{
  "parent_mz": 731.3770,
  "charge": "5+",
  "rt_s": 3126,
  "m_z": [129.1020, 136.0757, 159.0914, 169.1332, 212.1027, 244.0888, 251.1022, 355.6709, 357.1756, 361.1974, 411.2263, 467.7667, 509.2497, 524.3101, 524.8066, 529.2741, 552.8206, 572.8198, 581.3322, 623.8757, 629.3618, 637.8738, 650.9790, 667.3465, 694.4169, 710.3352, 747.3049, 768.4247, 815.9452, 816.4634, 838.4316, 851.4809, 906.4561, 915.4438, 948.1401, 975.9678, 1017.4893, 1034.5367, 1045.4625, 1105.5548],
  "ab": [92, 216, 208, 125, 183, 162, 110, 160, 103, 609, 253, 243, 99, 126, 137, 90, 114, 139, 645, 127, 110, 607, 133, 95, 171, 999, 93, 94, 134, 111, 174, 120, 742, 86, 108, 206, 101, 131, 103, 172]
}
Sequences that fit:
1) [Acetyl]-KLMHQAALLGGLIQDAPNYGWEVAQPVPHDWR (90%)
Modifications: acetylation on the N-terminus | Calculated mass: 3651.8409 Da | Share of listed intensity explained: 55% | Taxon: Homo sapiens
Peaks accounted for:
Y immonium 136.0757
W immonium 159.0914
internal-PN 212.1027
y5²⁺ 355.6709
internal-IQD 357.1756
y2 361.1974
y8-NH3²⁺ 509.2497
b9²⁺ 524.8066
b11-H2O²⁺ 572.8198
b12-H2O²⁺ 629.3618
y16³⁺ 650.9790
y11²⁺ 667.3465
y5 710.3352
b15²⁺ 816.4634
y7 906.4561
y16²⁺ 975.9678
y8-NH3 1017.4893
y8 1034.5367
y9 1105.5548

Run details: The sample under study is from Homo sapiens. The digest was prepared with trypsin. Fragmentation was done with HCD.